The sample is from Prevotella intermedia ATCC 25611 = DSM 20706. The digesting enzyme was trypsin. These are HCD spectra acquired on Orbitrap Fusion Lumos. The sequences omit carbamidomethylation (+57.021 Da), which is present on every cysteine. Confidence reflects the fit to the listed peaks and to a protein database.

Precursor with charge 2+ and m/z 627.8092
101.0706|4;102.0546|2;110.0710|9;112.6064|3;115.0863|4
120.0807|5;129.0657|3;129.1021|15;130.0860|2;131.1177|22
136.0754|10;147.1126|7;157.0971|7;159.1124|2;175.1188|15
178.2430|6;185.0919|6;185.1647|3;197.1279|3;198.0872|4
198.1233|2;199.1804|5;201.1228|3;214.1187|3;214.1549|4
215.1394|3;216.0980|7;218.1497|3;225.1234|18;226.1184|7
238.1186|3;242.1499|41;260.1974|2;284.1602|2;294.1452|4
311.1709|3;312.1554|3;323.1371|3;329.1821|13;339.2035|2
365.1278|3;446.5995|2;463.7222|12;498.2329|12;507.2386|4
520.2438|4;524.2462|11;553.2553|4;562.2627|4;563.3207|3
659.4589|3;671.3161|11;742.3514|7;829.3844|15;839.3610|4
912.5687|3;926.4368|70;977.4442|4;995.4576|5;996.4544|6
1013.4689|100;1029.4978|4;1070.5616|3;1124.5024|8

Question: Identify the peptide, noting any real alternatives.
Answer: {"IQSPSAFSFDR": "secure"}

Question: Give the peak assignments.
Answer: 175.1188 [y1], 524.2462 [y4], 671.3161 [y5], 742.3514 [y6], 829.3844 [y7], 926.4368 [y8], 463.7222 [y8++], 1013.4689 [y9], 507.2386 [y9++], 242.1499 [b2], 329.1821 [b3], 995.4576 [y9-H2O], 498.2329 [y9-H2O++], 1124.5024 [y10-NH3], 562.2627 [y10-H2O++], 225.1234 [b2-NH3], 311.1709 [b3-H2O], 312.1554 [b3-NH3], 214.1549 [a2], 157.0971 [internal-SP-CO], 185.0919 [internal-SP], 198.0872 [internal-QS-H2O], 216.0980 [internal-QS], 101.0706 [imm Q], 120.0807 [imm F], 996.4544 [y9-H2O isotope]

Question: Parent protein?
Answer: Uncharacterized protein (CLI71_05685, A0A2A6EFU5), residues 29 to 39 (other genes whose proteins hold it: 13).

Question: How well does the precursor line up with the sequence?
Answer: The theoretical m/z is 627.8093, which gives an error of -0.2 ppm.

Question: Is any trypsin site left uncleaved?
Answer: No site was missed.